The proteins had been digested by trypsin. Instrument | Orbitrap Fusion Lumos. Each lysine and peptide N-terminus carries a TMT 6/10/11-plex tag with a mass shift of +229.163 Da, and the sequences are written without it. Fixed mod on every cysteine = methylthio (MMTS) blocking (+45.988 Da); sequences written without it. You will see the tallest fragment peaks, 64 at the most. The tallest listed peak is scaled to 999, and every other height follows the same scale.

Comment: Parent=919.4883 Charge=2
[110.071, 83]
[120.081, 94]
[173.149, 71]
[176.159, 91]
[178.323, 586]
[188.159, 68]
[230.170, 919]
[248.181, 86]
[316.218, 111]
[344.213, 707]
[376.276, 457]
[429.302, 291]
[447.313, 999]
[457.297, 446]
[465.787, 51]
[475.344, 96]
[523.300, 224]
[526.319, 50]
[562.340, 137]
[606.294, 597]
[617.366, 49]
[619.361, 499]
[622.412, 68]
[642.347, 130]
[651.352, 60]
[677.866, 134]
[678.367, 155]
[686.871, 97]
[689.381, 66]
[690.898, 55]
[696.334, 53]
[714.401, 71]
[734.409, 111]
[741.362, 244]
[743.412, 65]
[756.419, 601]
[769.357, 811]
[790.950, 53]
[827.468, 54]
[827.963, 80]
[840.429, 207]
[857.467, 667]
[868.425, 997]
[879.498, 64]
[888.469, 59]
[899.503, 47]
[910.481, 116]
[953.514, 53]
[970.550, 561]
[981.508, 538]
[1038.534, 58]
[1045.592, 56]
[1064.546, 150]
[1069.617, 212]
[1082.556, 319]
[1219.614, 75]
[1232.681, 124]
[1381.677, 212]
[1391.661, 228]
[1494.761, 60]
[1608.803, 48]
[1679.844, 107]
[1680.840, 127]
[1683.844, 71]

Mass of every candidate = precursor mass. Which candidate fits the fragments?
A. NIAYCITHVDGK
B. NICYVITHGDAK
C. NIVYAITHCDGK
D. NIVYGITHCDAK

It is B, NICYVITHGDAK. The number of matched b and y ions is 5 for A, 21 for B, 5 for C and 9 for D.

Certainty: 99%
Peaks accounted for: 376.276 = y1; 447.313 = y2; 562.340 = y3; 619.361 = y4; 756.419 = y5; 857.467 = y6; 970.550 = y7; 1069.617 = y8; 1232.681 = y9; 1381.677 = y10; 1494.761 = y11; 344.213 = b1; 457.297 = b2; 606.294 = b3; 769.357 = b4; 868.425 = b5; 981.508 = b6; 1082.556 = b7; 1219.614 = b8; 1391.661 = b10; 696.334 = b10^2; 1064.546 = b7-18; 316.218 = a1; 429.302 = a2; 741.362 = a4; 840.429 = a5; 953.514 = a6; 910.481 = precursor-18^2; 110.071 = immonium H; 230.170 = intact tag